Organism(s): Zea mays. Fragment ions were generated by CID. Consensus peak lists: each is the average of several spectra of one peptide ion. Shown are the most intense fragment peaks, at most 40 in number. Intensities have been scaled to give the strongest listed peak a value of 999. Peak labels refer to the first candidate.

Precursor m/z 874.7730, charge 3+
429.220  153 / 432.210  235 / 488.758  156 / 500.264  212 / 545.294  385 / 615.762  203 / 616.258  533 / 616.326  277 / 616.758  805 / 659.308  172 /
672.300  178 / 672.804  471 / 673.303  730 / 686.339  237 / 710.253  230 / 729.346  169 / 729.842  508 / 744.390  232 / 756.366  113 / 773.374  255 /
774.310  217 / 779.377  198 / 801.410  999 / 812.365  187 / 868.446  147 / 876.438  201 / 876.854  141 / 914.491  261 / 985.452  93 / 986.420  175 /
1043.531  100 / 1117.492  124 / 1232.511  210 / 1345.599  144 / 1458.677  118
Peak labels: [(429.22, "b4"), (432.21, "y4"), (500.26, "b5"), (545.29, "y5"), (616.33, "y6"), (686.34, "b6"), (744.39, "y7"), (773.37, "b7"), (801.41, "y8"), (812.37, "y16++"), (868.45, "b8-H2O"), (914.49, "y9"), (1043.53, "y10")]
Peptide: ISEVAWSLISAYDSGELGQALAEGR - 99%
Molecular formula: C115H180N30O40; Share of listed intensity explained: 38%; Bonds covered: 12 of 24